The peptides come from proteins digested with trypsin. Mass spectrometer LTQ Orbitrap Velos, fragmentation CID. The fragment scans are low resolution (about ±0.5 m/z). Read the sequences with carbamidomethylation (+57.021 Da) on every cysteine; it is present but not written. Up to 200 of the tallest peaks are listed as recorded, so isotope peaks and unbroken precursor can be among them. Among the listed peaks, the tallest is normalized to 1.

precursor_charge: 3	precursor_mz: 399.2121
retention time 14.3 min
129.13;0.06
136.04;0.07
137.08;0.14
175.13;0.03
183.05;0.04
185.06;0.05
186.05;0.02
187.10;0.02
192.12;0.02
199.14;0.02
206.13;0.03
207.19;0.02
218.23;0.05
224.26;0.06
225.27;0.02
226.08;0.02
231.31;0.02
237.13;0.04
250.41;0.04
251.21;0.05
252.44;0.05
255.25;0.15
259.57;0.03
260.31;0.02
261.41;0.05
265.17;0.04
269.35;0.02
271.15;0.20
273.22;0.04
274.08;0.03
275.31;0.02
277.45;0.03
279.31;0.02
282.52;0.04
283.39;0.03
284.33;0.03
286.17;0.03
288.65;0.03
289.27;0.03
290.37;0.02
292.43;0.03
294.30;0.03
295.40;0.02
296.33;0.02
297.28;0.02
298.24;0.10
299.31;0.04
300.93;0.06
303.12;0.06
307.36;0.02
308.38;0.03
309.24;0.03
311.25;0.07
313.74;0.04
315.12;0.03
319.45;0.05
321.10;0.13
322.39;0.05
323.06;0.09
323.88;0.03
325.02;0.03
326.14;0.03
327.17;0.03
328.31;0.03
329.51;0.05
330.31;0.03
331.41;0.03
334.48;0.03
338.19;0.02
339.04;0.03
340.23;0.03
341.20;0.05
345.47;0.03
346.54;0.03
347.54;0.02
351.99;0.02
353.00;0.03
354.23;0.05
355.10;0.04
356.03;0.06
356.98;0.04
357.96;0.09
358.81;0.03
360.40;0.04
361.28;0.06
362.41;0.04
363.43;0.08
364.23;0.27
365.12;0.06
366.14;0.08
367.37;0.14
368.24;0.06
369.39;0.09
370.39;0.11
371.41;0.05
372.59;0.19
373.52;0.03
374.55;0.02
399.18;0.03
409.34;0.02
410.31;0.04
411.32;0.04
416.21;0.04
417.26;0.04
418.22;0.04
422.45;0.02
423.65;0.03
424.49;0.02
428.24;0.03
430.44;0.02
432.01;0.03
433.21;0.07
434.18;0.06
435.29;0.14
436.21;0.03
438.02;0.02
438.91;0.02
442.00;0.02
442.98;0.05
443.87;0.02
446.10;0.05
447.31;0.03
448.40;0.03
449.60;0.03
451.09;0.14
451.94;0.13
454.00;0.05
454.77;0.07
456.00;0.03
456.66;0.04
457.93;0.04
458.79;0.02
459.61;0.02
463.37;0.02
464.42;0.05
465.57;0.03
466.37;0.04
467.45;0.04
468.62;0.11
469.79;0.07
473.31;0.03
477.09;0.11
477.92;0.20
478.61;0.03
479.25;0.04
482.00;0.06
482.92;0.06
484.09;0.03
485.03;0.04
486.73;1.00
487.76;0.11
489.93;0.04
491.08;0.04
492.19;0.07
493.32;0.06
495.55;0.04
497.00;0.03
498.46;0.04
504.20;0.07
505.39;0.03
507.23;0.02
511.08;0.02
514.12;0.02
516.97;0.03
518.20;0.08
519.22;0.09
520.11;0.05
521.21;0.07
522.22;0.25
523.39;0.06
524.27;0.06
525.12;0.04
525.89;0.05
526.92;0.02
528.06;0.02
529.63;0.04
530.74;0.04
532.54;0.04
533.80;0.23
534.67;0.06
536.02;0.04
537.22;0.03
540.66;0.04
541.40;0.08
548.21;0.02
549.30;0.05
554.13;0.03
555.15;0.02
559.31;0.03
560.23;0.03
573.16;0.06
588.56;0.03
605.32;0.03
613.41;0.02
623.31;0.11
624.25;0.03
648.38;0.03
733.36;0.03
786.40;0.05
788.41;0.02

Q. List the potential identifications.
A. SK(+8)ADYTSHLR(+10) (high, 99%)

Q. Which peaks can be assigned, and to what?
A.
298.24	y2 +LR(+10)
435.29	y3 +H
522.22	y4 +S
623.31	y5 +T
451.09	y7^2 +DY
486.73	y8^2 +A
370.39	y9^3 +K(+8)
477.92	y8-H2O^2
436.21	y3+i
523.39	y4+i
624.25	y5+i

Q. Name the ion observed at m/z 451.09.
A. Assignment for m/z 451.09: y7^2, i.e. the last 7 residues (DYTSHLR), charge 2+.